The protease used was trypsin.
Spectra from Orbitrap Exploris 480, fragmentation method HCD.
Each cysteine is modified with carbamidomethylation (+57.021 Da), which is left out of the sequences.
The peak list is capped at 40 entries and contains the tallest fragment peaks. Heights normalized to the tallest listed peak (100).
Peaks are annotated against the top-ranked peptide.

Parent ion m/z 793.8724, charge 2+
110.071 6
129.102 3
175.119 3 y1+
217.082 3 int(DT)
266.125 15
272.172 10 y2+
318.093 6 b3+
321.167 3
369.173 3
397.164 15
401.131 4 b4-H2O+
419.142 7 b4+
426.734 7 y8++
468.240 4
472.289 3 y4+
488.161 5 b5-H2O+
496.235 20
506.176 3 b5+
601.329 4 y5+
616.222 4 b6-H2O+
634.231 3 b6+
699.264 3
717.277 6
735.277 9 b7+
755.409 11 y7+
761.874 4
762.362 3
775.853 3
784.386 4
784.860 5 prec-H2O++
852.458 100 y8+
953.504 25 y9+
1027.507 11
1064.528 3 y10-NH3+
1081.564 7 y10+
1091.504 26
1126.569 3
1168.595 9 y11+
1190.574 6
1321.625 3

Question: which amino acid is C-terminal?
That is arginine (R).

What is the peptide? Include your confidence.
  SN[+0.9840]DTSQTPPGETVPR: very likely

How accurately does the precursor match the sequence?
Using the theoretical m/z of 793.8683, one obtains an error of +5.2 ppm.